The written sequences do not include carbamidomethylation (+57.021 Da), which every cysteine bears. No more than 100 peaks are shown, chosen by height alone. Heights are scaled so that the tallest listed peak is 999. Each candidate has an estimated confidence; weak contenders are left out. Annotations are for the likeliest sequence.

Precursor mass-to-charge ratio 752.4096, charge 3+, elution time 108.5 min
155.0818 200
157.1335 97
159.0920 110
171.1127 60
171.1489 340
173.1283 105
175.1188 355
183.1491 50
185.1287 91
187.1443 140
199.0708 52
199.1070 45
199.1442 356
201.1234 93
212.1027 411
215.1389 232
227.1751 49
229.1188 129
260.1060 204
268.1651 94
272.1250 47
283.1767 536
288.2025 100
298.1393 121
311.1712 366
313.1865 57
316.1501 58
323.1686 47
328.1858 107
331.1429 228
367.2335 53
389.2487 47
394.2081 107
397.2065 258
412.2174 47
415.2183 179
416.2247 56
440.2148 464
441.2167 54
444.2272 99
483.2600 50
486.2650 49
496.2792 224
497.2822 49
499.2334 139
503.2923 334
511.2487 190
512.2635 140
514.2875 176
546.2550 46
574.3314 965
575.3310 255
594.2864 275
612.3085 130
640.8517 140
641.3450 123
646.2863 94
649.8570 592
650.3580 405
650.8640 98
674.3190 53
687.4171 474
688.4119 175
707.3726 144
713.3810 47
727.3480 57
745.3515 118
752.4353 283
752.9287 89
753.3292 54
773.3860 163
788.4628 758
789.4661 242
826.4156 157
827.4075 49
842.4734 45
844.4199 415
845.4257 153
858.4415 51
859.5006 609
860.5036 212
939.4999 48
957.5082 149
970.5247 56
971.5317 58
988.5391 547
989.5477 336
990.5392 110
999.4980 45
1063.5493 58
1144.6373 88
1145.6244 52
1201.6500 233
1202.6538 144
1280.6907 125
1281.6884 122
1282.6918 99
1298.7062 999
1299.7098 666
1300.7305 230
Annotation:
1298.7062: y13
574.3314: y5
788.4628: y7
1299.7098: y13 13C
859.5006: y8
649.8570: y13 2+
988.5391: y9
687.4171: y6
440.2148: int PGGVE
844.4199: b8
212.1027: int PGG
650.3580: y13 2+ 13C
311.1712: int PGGV
199.1442: b2
175.1188: y1
171.1489: a2
989.5477: y9 13C
503.2923: y4
397.2065: b4-H2O
575.3310: y5 13C
789.4661: y7 13C
1201.6500: y12
215.1389: int TL
331.1429: int MQA
496.2792: b5-H2O
860.5036: y8 13C
260.1060: int MQ
155.0818: int PG
511.2487: int PGGVEA
415.2183: b4
514.2875: b5
773.3860: b7
826.4156: b8-H2O
845.4257: b8 13C
957.5082: b9
1202.6538: y12 13C
187.1443: int TL-CO
640.8517: y13-H2O 2+
229.1188: int VE
1280.6907: y13-H2O
641.3450: y13-NH3 2+
1281.6884: y13-H2O 13C
298.1393: int VES-H2O
328.1858: b3
288.2025: y2
444.2272: int MQAI
1282.6918: y13-H2O 13C2
650.8640: y13 2+ 13C2
157.1335: int AI-CO
268.1651: int IPG
201.1234: int VE-CO
185.1287: int AI
1144.6373: y11
316.1501: int VES
971.5317: y9-H2O 13C
313.1865: int QAI
416.2247: b4 13C
970.5247: y9-H2O
441.2167: int PGGVE 13C
497.2822: b5-H2O 13C
486.2650: y4-NH3
939.4999: b9-H2O
389.2487: y3
842.4734: y8-NH3
Candidate sequences:
1. VVESVMQAIPGGVEATLANTLR (confidence 99%)
Mods: none; Explained intensity: 80%; Bond coverage: 18 of 21; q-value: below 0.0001; Protein match: ATP synthase subunit delta (atpH, Q1CWT4); Precursor neutral mass: 2254.207 Da; Stretches of unproven order: M6-Q7, G12-V13

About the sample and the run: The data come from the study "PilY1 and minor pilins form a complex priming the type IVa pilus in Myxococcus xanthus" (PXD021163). The sample under study is from Myxococcus xanthus DK 1622. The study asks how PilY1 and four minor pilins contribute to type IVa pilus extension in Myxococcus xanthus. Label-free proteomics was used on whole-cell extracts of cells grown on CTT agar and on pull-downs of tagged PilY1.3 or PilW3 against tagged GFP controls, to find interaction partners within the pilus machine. Sample conditions: strain: DK1622 derivative. Protease for the digest: trypsin. The spectra were recorded on Q Exactive.